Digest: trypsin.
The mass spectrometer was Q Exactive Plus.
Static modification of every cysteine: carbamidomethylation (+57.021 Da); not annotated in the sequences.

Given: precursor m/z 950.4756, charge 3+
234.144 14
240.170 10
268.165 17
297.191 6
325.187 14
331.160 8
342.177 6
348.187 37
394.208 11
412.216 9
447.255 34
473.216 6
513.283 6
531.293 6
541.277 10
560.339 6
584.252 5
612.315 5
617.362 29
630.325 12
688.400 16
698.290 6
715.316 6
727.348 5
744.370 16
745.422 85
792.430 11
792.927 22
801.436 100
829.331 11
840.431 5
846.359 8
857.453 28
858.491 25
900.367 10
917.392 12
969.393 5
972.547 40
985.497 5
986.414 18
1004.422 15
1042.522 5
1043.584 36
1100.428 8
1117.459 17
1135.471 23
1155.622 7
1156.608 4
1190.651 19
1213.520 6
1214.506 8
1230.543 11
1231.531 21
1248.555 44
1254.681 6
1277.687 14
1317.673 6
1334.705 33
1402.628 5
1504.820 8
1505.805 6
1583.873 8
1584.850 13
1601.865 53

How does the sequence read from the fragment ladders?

The precursor sits at m/z 950.4756 with charge 3+, so the neutral mass is 2848.405 Da.

y ladder, read from the C-terminal end, beginning with water plus a proton (19.018):
y2 234.144: +215.126 = a gap that fits K + S (order open)
y3 348.187: +114.043 = N
y4 447.255: +99.068 = V
y5 560.339: +113.084 = L/I
y6 617.362: +57.023 = G
y7 688.400: +71.038 = A
y8 745.422: +57.022 = G
y10 972.547: +227.125 = a gap that fits A + R, or L/I + N, or Q + V (order open)
y11 1043.584: +71.037 = A
y12 1190.651: +147.067 = F
y13 1277.687: +87.036 = S
y14 1334.705: +57.018 = G
y16 1504.820: +170.115 = a gap that fits A + V, or G + L/I (order open)
y17 1601.865: +97.045 = P
From the end of the y ladder to the whole peptide (MH+): 1247.55 = a stretch of undetermined residues

b series | from N-terminus | start H+ (1.007):
b(n) 342.177: +341.170 = a stretch of undetermined residues
b(n) 473.216: +131.039 = M
b(n) 715.316: +242.100 = a gap that fits N + Q (order open)
b(n) 846.359: +131.043 = M
b(n) 917.392: +71.033 = A
b(n) 1004.422: +87.030 = S
b(n) 1135.471: +131.049 = M
b(n) 1248.555: +113.084 = L/I
b(n) 1402.628: +154.073 = a gap that fits G + P (order open)

The complement of y 1504.820 lies 57.03 from b 1402.628: G
The complement of y 1334.705 lies 113.09 from b 1402.628: L/I

That gives (341.170 Da)M(242.100 Da)MASMLPGLGSFA(227.125 Da)GAGLVN(215.126 Da); these steps do not settle the rest. I and L are not distinguished.

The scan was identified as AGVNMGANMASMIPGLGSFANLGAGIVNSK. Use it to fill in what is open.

341.170: AGVN, 341.170 by calculation
242.100: GAN, 242.102 by calculation
227.125: NL, 227.127 by calculation
215.126: SK, 215.127 by calculation
Calculated mass 2848.403 Da; observed 2848.405 Da.

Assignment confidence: 99%
Peak assignments: 234.144 (y2), 348.187 (y3), 447.255 (y4), 560.339 (y5), 617.362 (y6), 688.400 (y7), 745.422 (y8), 972.547 (y10), 1043.584 (y11), 1190.651 (y12), 1277.687 (y13), 1334.705 (y14), 1504.820 (y16), 1601.865 (y17), 801.436 (y17^2+), 342.177 (b4), 473.216 (b5), 715.316 (b8), 846.359 (b9), 917.392 (b10), 1004.422 (b11), 1135.471 (b12), 1248.555 (b13), 1402.628 (b15), 331.160 (y3-17), 1317.673 (y14-17), 1584.850 (y17-17), 792.430 (y17-18^2+), 792.927 (y17-17^2+), 584.252 (b7-17), 698.290 (b8-17), 829.331 (b9-17), 900.367 (b10-17), 986.414 (b11-18), 1117.459 (b12-18), 1230.543 (b13-18), 1231.531 (b13-17), 268.165 (internal IPG), 325.187 (internal PGLG), 412.216 (internal PGLGS)